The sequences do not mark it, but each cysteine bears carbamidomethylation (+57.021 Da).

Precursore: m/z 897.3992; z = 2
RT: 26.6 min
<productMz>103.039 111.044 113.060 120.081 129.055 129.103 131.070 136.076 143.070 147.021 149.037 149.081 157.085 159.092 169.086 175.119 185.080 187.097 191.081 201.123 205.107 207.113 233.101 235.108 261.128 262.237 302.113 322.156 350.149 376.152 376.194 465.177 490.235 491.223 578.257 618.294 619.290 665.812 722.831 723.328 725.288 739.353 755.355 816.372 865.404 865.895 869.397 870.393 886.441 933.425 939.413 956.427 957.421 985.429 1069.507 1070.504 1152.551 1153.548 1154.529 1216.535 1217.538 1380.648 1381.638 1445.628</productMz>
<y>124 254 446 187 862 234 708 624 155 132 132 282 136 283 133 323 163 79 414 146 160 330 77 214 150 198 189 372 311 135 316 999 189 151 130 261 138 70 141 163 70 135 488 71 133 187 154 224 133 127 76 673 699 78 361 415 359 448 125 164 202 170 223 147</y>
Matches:
* YWDIM[+15.9949]ISNHQNSNR | 0.90
Molecular formula: C76H112N24O25S
Theoretical neutral mass: 1792.7951 Da
Bonds covered: 11 of 13
Observed mass: 1792.784 Da
What each peak is: Y immonium = 136.076 | W immonium = 159.092 | y1 = 175.119 | a2 = 322.156 | b2 = 350.149 | int. DIM[+15.9949] = 376.152 | y3 = 376.194 | b3 = 465.177 | y4 = 490.235 | b4 = 578.257 | y5 = 618.294 | y12^2 = 722.831 | y12^2 iso1 = 723.328 | b5 = 725.288 | y6 = 755.355 | precursor-64^2 = 865.404 | y7 = 869.397 | y8-17 = 939.413 | y8 = 956.427 | y9 = 1069.507 | y9 iso1 = 1070.504 | y10-64 = 1152.551 | y10-64 iso1 = 1153.548 | y10 = 1216.535 | y10 iso1 = 1217.538

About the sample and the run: Organism(s): Homo sapiens. Experimental condition: material: high density lipoprotein (HDL) particles; clinical group: chronic heart failure, NYHA class IIIb; fraction: SCX salt step 100 mM; method: 2D SCX/RP LC-MS/MS, Q Exactive. Fragmentation mode: HCD.